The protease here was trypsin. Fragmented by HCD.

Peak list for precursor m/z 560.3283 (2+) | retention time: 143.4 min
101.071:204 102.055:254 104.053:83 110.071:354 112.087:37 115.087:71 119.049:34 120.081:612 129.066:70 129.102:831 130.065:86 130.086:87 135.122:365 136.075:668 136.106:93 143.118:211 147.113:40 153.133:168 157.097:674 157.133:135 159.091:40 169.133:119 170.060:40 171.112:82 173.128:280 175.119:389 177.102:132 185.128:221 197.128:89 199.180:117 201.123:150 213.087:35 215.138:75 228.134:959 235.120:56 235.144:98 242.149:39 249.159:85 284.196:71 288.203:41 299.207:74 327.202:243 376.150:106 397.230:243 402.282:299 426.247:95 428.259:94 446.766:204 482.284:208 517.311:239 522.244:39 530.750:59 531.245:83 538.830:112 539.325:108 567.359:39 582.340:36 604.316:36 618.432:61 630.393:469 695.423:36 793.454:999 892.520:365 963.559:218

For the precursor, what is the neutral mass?
1118.642 Da, where the mass equals 2 times (m/z − 1.00728).

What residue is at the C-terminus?
Arginine, R.

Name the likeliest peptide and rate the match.
(+43.01)-LAVYIDKVR (high)

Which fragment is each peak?
m/z 112.087: imm. R-NH3
m/z 129.102: a(1)
m/z 136.075: imm. Y
m/z 143.118: internal AV-CO
m/z 157.097: b(1)
m/z 171.112: internal AV
m/z 175.119: y(1)
m/z 228.134: b(2)
m/z 299.207: a(3)
m/z 327.202: b(3)
m/z 397.230: y(6)(2+)
m/z 402.282: y(3)
m/z 446.766: y(7)(2+)
m/z 482.284: y(8)(2+)
m/z 517.311: y(4)
m/z 630.393: y(5)
m/z 793.454: y(6)
m/z 892.520: y(7)
m/z 963.559: y(8)

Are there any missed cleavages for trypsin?
1, namely after K7.

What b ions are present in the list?
b1, b2 and b3.

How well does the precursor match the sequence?
m/z calculated: 560.3297. Resulting error: -2.5 ppm.